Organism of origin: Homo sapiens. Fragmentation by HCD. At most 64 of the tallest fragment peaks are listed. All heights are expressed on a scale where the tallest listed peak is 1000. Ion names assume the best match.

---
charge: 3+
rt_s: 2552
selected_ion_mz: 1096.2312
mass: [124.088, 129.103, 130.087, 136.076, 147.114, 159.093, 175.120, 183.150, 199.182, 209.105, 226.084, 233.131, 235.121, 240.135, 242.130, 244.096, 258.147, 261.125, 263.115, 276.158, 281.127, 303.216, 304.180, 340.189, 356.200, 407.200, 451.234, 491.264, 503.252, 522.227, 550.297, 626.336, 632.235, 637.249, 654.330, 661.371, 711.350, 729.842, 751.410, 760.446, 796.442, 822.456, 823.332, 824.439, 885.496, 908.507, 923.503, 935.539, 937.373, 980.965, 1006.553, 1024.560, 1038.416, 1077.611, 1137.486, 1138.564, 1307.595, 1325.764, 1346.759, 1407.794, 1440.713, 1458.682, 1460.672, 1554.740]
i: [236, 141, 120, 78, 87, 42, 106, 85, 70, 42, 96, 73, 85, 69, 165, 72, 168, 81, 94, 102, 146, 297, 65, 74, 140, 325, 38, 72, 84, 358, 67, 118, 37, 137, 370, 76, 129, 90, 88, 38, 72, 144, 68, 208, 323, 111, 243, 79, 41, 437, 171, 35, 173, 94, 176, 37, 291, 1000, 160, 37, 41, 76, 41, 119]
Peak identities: y1 = 147.114, y2 = 276.158, y3 = 407.200, y4 = 522.227, y5 = 637.249, y6 = 823.332, y7 = 937.373, y8 = 1038.416, y12 = 1458.682, y12²⁺ = 729.842, y16²⁺ = 980.965, y1-H2O = 129.103, y1-NH3 = 130.087, y2-H2O = 258.147, internal PIE = 340.189, internal YPIE = 503.252, imm. Y = 136.076, imm. W = 159.093
Sequence: EAQ[Deamidated]SKRGILTLKYPIEHGIITNWDDMEK
Confidence: 50%
Other possibilities: EAQSKRGILTLKYPIEHGIITNWDDMEK picked at isotope +1 [35%]
Deamidation and a 13C precursor both add about 1 Da.
Measured neutral mass: 3285.672 Da